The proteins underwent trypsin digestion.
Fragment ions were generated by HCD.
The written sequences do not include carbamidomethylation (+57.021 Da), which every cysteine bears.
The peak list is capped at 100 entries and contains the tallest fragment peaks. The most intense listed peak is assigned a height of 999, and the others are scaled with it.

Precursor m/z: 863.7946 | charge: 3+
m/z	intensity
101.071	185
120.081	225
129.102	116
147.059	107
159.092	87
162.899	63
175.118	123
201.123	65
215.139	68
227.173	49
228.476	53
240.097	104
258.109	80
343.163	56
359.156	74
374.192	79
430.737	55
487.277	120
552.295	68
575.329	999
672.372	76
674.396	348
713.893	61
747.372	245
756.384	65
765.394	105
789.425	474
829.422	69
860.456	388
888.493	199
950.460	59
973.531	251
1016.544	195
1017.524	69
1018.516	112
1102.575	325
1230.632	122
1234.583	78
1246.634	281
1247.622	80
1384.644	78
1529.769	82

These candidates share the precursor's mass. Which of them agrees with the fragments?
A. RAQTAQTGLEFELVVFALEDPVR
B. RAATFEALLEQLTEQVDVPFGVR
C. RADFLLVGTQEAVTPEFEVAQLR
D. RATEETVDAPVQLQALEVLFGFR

Final answer: B, RAATFEALLEQLTEQVDVPFGVR.

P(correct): 99%
Annotation: y1 at 175.118, y5 at 575.329, y6 at 674.396, y7 at 789.425, y8 at 888.493, y9 at 1016.544, y11 at 1246.634, b7 at 747.372, b7++ at 374.192, b8 at 860.456, b8++ at 430.737, b9 at 973.531, b9++ at 487.277, b10 at 1102.575, b11 at 1230.632, b12++ at 672.372, b13-H2O++ at 713.893, internal-LT at 215.139, internal-LL at 227.173, internal-EQ-H2O at 240.097, internal-EQ at 258.109, internal-QVD at 343.163, internal-TEQ at 359.156, Q immonium at 101.071, F immonium at 120.081